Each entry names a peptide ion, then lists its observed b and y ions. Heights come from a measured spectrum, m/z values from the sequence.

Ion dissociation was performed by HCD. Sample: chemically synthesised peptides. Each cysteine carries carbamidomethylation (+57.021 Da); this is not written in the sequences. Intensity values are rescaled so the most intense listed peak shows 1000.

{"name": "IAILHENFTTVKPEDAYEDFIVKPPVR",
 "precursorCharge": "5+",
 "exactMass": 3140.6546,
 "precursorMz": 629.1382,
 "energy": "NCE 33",
 "ions": {"1548.806": [21, "y13"], "1362.742": [35, "y11"], "1199.678": [72, "y10"], "1167.568": [19, "b20^2"], "1094.034": [37, "b19^2"], "1070.636": [77, "y9"], "1001.536": [19, "y17^2"], "955.609": [68, "y8"], "952.002": [91, "y16^2"], "948.824": [30, "y24^3"], "911.129": [99, "y23^3"], "887.954": [400, "y15^2"], "865.443": [51, "y22^3"], "839.428": [40, "y14^2"], "822.429": [40, "y21^3"], "816.409": [20, "b21^3"], "808.540": [124, "y7"], "791.441": [53, "b7"], "774.906": [51, "y13^2"], "735.391": [65, "y19^3"], "717.393": [32, "y12^2"], "695.456": [488, "y6"], "681.874": [42, "y11^2"], "635.004": [50, "y16^3"], "600.343": [43, "y10^2"], "596.388": [349, "y5"], "592.305": [111, "y15^3"], "535.821": [42, "y9^2"], "478.308": [152, "y8^2"], "468.293": [1000, "y4"], "404.774": [36, "y7^2"], "371.240": [33, "y3"], "348.232": [29, "y6^2"], "298.698": [40, "y5^2"], "298.213": [31, "b3"], "274.187": [11, "y2"], "234.650": [55, "y4^2"], "185.128": [261, "b2"], "175.119": [177, "y1"]}}

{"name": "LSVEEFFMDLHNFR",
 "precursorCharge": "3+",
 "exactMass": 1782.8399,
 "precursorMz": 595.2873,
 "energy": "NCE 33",
 "ions": {"1484.663": [109, "y11"], "1355.620": [170, "y10"], "1226.578": [486, "y9"], "1079.509": [916, "y8"], "932.441": [1000, "y7"], "835.885": [26, "y13^2"], "801.400": [839, "y6"], "792.369": [50, "y12^2"], "742.835": [135, "y11^2"], "686.373": [691, "y5"], "678.314": [107, "y10^2"], "613.792": [284, "y9^2"], "573.289": [720, "y4"], "540.258": [330, "y8^2"], "466.724": [207, "y7^2"], "436.230": [440, "y3"], "401.204": [95, "y6^2"], "343.690": [106, "y5^2"], "322.187": [202, "y2"], "287.148": [114, "y4^2"], "201.123": [698, "b2"], "175.119": [231, "y1"]}}

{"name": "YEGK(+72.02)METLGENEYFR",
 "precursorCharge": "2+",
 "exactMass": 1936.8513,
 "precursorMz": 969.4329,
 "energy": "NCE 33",
 "ions": {"1645.753": [167, "y13"], "1588.731": [50, "y12"], "1388.615": [806, "y11"], "1257.575": [681, "y10"], "1128.532": [634, "y9"], "1027.484": [421, "y8"], "914.400": [1000, "y7"], "857.379": [124, "y6"], "810.334": [21, "b6"], "728.336": [253, "y5"], "681.291": [24, "b5"], "614.293": [100, "y4"], "550.251": [151, "b4"], "485.251": [177, "y3"], "350.135": [81, "b3"], "322.187": [90, "y2"], "293.113": [300, "b2"], "175.119": [328, "y1"]}}

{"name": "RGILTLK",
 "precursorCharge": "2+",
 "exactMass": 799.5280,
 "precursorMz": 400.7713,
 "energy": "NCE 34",
 "ions": {"654.430": [242, "b6"], "644.434": [21, "y6"], "587.413": [4, "y5"], "541.346": [1000, "b5"], "474.329": [14, "y4"], "440.298": [574, "b4"], "361.245": [43, "y3"], "327.214": [281, "b3"], "271.176": [35, "b5^2"], "260.197": [178, "y2"], "220.653": [8, "b4^2"], "214.130": [18, "b2"], "147.113": [699, "y1"]}}

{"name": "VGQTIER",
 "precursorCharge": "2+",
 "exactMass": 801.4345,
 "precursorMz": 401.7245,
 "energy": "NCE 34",
 "ions": {"703.373": [1000, "y6"], "646.352": [185, "y5"], "628.330": [63, "b6"], "518.293": [582, "y4"], "417.246": [174, "y3"], "304.162": [218, "y2"], "175.119": [472, "y1"], "157.097": [80, "b2"]}}

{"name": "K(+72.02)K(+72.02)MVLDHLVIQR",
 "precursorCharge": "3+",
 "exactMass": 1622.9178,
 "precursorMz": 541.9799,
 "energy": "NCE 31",
 "ions": {"1223.693": [13, "y10"], "1208.671": [9, "b9"], "1092.652": [35, "y9"], "996.518": [23, "b7"], "993.584": [107, "y8"], "880.500": [154, "y7"], "859.459": [209, "b6"], "765.473": [181, "y6"], "744.432": [53, "b5"], "725.410": [17, "b11^2"], "712.408": [235, "y11^2"], "631.348": [200, "b4"], "628.414": [584, "y5"], "612.350": [508, "y10^2"], "604.839": [42, "b9^2"], "555.305": [155, "b8^2"], "546.830": [199, "y9^2"], "532.280": [248, "b3"], "515.330": [1000, "y4"], "498.763": [326, "b7^2"], "497.296": [178, "y8^2"], "440.754": [171, "y7^2"], "430.233": [11, "b6^2"], "416.262": [363, "y3"], "401.239": [525, "b2"], "383.240": [261, "y6^2"], "303.178": [71, "y2"], "266.644": [13, "b3^2"], "201.123": [145, "b2^2"], "175.119": [592, "y1"]}}

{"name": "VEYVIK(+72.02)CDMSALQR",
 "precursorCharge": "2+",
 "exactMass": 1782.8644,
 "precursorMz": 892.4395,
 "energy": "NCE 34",
 "ions": {"1210.548": [59, "b9"], "820.398": [47, "y7"], "574.331": [56, "y5"], "392.182": [130, "b3"], "303.178": [56, "y2"], "229.118": [183, "b2"], "175.119": [1000, "y1"]}}

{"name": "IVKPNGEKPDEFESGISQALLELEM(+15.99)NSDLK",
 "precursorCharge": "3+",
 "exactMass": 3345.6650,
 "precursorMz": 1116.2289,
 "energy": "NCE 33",
 "ions": {"1503.716": [251, "y27^2"], "1483.743": [361, "b13"], "1391.709": [720, "y12"], "1320.672": [385, "y11"], "1207.588": [1000, "y10"], "1094.503": [756, "y9"], "1070.550": [278, "b20^2"], "1070.528": [278, "y19^2"], "1014.008": [390, "b19^2"], "965.461": [357, "y8"], "963.562": [226, "b9"], "852.377": [361, "y7"], "814.402": [331, "b15^2"], "576.299": [318, "y5"], "260.197": [342, "y2"], "213.160": [315, "b2"], "147.113": [370, "y1"]}}

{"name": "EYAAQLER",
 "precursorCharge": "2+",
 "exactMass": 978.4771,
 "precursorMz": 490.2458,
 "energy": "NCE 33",
 "ions": {"850.442": [48, "y7"], "687.378": [647, "y6"], "676.330": [45, "b6"], "616.341": [528, "y5"], "545.304": [371, "y4"], "417.246": [287, "y3"], "364.150": [16, "b3"], "304.162": [159, "y2"], "293.113": [99, "b2"], "175.119": [1000, "y1"]}}

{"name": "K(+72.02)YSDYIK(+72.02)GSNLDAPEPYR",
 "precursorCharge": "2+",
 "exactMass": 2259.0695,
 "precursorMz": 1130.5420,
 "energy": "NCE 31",
 "ions": {"1896.897": [76, "y16"], "1809.865": [70, "y15"], "1696.806": [6, "b14"], "1694.838": [84, "y14"], "1599.754": [7, "b13"], "1531.775": [178, "y13"], "1528.717": [35, "b12"], "1418.691": [604, "y12"], "1413.690": [57, "b11"], "1300.606": [25, "b10"], "1218.575": [1000, "y11"], "1186.563": [21, "b9"], "1161.553": [110, "y10"], "1099.531": [38, "b8"], "1074.521": [111, "y9"], "1042.509": [113, "b7"], "1030.484": [8, "y17^2"], "960.479": [72, "y8"], "847.923": [42, "y14^2"], "847.394": [204, "y7"], "842.393": [192, "b6"], "732.367": [695, "y6"], "729.309": [255, "b5"], "709.849": [34, "y12^2"], "661.330": [788, "y5"], "566.246": [560, "b4"], "564.278": [46, "y4"], "451.219": [240, "b3"], "435.235": [448, "y3"], "364.187": [304, "b2"], "338.182": [26, "y2"], "175.119": [256, "y1"]}}

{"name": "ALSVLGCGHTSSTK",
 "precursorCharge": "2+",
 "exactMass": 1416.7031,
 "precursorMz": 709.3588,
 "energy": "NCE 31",
 "ions": {"1271.605": [8, "b13"], "1233.589": [246, "y12"], "1170.557": [5, "b12"], "1146.557": [121, "y11"], "1047.489": [625, "y10"], "996.493": [16, "b10"], "934.405": [1000, "y9"], "877.383": [180, "y8"], "717.353": [173, "y7"], "701.365": [15, "b7"], "673.840": [34, "y13^2"], "660.331": [74, "y6"], "617.298": [428, "y12^2"], "573.782": [105, "y11^2"], "524.248": [429, "y10^2"], "523.272": [124, "y5"], "484.313": [23, "b5"], "467.706": [80, "y9^2"], "448.226": [9, "b9^2"], "422.225": [89, "y4"], "371.229": [212, "b4"], "335.193": [103, "y3"], "272.160": [392, "b3"], "248.160": [59, "y2"], "185.128": [441, "b2"], "147.113": [191, "y1"]}}

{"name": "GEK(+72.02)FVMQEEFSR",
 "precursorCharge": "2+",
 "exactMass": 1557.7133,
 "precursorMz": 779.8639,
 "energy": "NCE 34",
 "ions": {"1372.657": [84, "y10"], "1172.541": [841, "y9"], "1025.472": [873, "y8"], "926.404": [1000, "y7"], "795.363": [292, "y6"], "764.365": [10, "b6"], "686.832": [5, "y10^2"], "667.305": [191, "y5"], "649.292": [22, "b10^2"], "633.324": [33, "b5"], "538.262": [150, "y4"], "534.256": [94, "b4"], "463.705": [3, "y7^2"], "409.219": [143, "y3"], "387.187": [732, "b3"], "262.151": [71, "y2"], "187.071": [73, "b2"], "175.119": [121, "y1"]}}

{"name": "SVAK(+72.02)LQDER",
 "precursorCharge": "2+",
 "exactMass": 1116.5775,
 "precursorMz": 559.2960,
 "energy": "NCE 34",
 "ions": {"931.484": [1000, "y7"], "860.447": [305, "y6"], "660.331": [689, "y5"], "571.345": [8, "b5"], "547.247": [262, "y4"], "466.246": [24, "y7^2"], "458.261": [58, "b4"], "430.727": [74, "y6^2"], "419.188": [114, "y3"], "330.669": [9, "y5^2"], "304.162": [431, "y2"], "286.176": [7, "b5^2"], "258.145": [105, "b3"], "187.108": [302, "b2"], "175.119": [210, "y1"]}}